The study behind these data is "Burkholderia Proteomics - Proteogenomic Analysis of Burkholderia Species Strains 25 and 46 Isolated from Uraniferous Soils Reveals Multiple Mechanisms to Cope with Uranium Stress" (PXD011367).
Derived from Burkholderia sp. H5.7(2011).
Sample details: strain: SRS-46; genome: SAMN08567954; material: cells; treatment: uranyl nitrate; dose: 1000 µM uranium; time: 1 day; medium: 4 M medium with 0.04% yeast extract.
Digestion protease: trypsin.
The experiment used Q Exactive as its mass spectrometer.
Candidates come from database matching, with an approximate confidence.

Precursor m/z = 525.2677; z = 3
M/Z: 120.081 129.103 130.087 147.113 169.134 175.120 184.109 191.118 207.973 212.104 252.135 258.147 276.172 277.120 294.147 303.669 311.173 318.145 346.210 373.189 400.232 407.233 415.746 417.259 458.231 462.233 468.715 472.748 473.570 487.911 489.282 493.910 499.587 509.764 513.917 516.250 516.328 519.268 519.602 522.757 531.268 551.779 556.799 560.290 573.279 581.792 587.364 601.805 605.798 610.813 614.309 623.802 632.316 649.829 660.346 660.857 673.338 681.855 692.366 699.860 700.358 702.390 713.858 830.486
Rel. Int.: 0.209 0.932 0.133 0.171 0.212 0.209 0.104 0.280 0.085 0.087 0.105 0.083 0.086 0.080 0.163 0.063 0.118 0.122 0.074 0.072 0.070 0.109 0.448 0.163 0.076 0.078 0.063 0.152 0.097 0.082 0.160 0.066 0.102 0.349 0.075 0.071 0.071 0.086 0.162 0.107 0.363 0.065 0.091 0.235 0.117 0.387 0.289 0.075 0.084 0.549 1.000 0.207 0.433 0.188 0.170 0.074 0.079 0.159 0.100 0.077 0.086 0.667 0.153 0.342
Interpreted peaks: {"147.11": "y1 +K", "417.26": "y3 +NR", "531.27": "y8²⁺", "581.79": "y9²⁺ +T", "632.32": "y10²⁺ +T", "681.86": "y11²⁺ +V", "212.10": "b2 +NP", "311.17": "b3 +V", "129.10": "y1-H2O", "130.09": "y1-NH3", "400.23": "y3-NH3", "522.76": "y8-NH3²⁺", "573.28": "y9-NH3²⁺", "623.80": "y10-NH3²⁺", "673.34": "y11-NH3²⁺", "294.15": "b3-NH3", "184.11": "a2", "519.27": "parent-H2O³⁺"}
Proposed peptides:
* NPVTTGC(cam)NQK(cam)NRK (70%)
* something unlisted (30%)